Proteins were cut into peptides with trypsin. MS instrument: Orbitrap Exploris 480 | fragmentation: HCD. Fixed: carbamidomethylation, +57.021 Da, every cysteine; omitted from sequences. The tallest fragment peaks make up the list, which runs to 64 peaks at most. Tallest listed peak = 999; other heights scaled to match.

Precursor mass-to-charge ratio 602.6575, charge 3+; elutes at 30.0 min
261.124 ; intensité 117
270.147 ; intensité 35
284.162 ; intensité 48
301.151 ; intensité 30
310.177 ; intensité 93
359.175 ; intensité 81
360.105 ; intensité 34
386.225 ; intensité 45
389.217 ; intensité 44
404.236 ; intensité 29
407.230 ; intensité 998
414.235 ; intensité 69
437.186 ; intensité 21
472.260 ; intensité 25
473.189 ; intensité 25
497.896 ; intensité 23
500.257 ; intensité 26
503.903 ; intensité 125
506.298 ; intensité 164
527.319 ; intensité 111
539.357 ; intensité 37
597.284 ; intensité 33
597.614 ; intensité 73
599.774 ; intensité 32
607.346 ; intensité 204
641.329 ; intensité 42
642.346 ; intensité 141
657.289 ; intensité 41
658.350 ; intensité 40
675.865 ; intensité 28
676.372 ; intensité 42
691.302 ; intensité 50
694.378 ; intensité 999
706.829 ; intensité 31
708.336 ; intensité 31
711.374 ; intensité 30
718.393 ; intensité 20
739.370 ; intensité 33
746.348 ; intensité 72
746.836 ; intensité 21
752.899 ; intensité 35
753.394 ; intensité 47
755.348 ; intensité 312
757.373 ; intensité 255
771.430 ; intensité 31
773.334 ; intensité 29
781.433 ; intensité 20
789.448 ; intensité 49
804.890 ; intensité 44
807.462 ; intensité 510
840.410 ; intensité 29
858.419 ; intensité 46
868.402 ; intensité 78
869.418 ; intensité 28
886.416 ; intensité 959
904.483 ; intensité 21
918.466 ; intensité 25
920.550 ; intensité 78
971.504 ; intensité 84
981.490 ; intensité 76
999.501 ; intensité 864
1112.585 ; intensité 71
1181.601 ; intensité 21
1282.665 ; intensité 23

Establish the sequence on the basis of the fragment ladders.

A precursor at m/z 602.6575 with charge 3+ means a neutral mass of 1804.951 Da.

y series, read from the C-terminus, beginning at water plus a proton (19.018):
y2 310.177: +291.159 = a gap consistent with K + Y
y3 407.230: +97.053 = P
y4 506.298: +99.068 = V
y5 607.346: +101.048 = T
y6 694.378: +87.032 = S
y7 807.462: +113.084 = L/I
y8 920.550: +113.088 = L/I
Remaining mass between the last y ion and MH+: 885.41 = an unresolved gap

b ions in order from the N-terminus, measured from a proton (1.007):
b? 301.151: +300.144 = an unresolved gap
b? 414.235: +113.084 = L/I
b? 527.319: +113.084 = L/I
b? 642.346: +115.027 = D
b? 757.373: +115.027 = D
b? 886.416: +129.043 = E
b? 999.501: +113.085 = L/I
b? 1112.585: +113.084 = L/I

Reading, N- to C-terminus: [gap 300.144]LLDDELLSTVP[gap 291.159] (unresolved stretches are given as masses). L is written for L/I.

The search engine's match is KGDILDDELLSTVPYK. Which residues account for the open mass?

300.144 Da is KGD, whose residues add up to 300.143.
291.159 Da is YK, whose residues add up to 291.158.
The peptide's calculated mass is 1804.946 Da.

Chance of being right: 0.99
Peak assignments:
ion	m/z
y2	310.18
y3	407.23
y4	506.30
y5	607.35
y6	694.38
y7	807.46
y7(2+)	404.24
y8	920.55
b3	301.15
b4	414.24
b5	527.32
b6	642.35
b7	757.37
b8	886.42
b9	999.50
b9(2+)	500.26
b10	1112.59
y3-18	389.22
y6-18	676.37
y7-18	789.45
b7-18	739.37
b8-18	868.40
b9-18	981.49
b11-18	1181.60
b12-18	1282.67
a8	858.42
a9	971.50
internal PY	261.12
internal DDE	360.11
internal LDDE	473.19